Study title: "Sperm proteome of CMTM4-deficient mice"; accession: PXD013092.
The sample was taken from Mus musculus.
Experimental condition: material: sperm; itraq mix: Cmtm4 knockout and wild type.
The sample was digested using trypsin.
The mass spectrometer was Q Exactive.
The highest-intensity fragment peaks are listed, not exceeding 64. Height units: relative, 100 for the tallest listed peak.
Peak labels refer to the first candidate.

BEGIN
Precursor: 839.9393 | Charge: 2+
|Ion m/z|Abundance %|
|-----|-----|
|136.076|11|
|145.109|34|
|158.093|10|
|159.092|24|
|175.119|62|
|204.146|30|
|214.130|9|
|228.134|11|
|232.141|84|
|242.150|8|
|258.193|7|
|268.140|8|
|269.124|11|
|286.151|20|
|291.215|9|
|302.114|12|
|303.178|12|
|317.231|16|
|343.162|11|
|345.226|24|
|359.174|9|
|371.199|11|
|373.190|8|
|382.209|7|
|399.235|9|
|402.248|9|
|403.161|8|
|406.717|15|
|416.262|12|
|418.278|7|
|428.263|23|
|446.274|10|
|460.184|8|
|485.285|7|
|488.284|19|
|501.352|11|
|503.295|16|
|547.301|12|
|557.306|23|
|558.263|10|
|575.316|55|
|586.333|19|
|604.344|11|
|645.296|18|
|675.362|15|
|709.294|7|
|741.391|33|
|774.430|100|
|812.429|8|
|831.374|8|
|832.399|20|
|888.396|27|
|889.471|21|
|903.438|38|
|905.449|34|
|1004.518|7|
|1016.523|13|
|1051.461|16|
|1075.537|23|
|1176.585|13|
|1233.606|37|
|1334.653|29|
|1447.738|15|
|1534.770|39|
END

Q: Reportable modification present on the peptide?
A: Reportable modification: yes; an iTRAQ 4-plex tag on the N-terminus.

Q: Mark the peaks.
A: 175.119 -> y1 +R, 303.178 -> y2 +Q, 416.262 -> y3 +L, 547.301 -> y4 +M, 675.362 -> y5 +Q, 774.430 -> y6 +V, 1075.537 -> y8 +WD, 1176.585 -> y9 +T, 1233.606 -> y10 +G, 1334.653 -> y11 +T, 1447.738 -> y12 +L, 232.141 -> b1 +[iTRAQ4plex]-S, 345.226 -> b2 +L, 446.274 -> b3 +T, 503.295 -> b4 +G, 604.344 -> b5 +T, 905.449 -> b7 +WD, 1004.518 -> b8 +V, 158.093 -> y1-NH3, 286.151 -> y2-NH3, 399.235 -> y3-NH3, 428.263 -> b3-H2O, 485.285 -> b4-H2O, 586.333 -> b5-H2O, 204.146 -> a1, 317.231 -> a2, 418.278 -> a3, 228.134 -> internal-VQ, 242.150 -> internal-LQ, 302.114 -> internal-WD, 343.162 -> internal-DVQ, 359.174 -> internal-VQM, 373.190 -> internal-QML, 403.161 -> internal-TWD, 460.184 -> internal-GTWD, 159.092 -> imm. W, 145.109 -> cleaved tag

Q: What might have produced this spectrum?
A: [iTRAQ4plex]-SLTGTWDVQMLQR
Confidence: 99%

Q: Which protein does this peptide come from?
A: Epididymis-specific alpha-mannosidase (Man2b2, O54782), residues 964 to 976.

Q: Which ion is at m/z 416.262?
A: For m/z 416.262, the assignment is y3: the last 3 residues (LQR), charge 1+.

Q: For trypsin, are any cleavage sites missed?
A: Missed cleavages: none.